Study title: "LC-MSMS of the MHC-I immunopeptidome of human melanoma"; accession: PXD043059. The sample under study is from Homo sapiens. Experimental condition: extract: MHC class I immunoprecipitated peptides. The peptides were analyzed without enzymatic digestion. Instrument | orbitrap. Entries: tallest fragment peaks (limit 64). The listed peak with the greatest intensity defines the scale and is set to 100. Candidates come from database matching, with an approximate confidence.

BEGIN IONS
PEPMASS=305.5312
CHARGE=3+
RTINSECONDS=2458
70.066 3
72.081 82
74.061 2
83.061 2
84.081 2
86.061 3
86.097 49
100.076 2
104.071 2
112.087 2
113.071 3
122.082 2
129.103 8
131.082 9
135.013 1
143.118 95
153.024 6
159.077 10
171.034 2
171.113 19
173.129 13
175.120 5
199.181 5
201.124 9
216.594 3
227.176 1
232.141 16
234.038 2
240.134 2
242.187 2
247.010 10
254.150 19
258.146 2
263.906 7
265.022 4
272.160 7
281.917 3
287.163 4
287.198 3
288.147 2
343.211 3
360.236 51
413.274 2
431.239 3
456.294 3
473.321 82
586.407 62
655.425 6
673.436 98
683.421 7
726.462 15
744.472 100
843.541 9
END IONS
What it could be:
1. AVASLLKGR - 0.99
PTMs: none | Theoretical neutral mass: 913.5709 Da | Explained intensity: 90% | Cleavages seen: 8 of 8 | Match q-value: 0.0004 | Neutral mass: 913.572 Da
Fragment annotation: 744.472 (y7), 673.436 (y6), 143.118 (a2), 72.081 (immonium V), 473.321 (y4), 586.407 (y5), 360.236 (y3), 86.097 (immonium L/I), 171.113 (b2), 254.150 (ASL-H2O internal), 232.141 (y2), 726.462 (y7-H2O), 173.129 (SL-CO internal), 159.077 (AS internal), 843.541 (y8), 131.082 (AS-CO internal), 201.124 (SL internal), 272.160 (ASL internal), 655.425 (y6-H2O), 175.120 (y1), 199.181 (LL-CO internal), 456.294 (y4-NH3), 343.211 (y3-NH3), 242.187 (LK internal), 258.146 (VAS internal), 84.081 (immonium K-NH3), 413.274 (y8-H2O²⁺), 240.134 (VAS-H2O internal), 112.087 (immonium R-NH3), 227.176 (LL internal)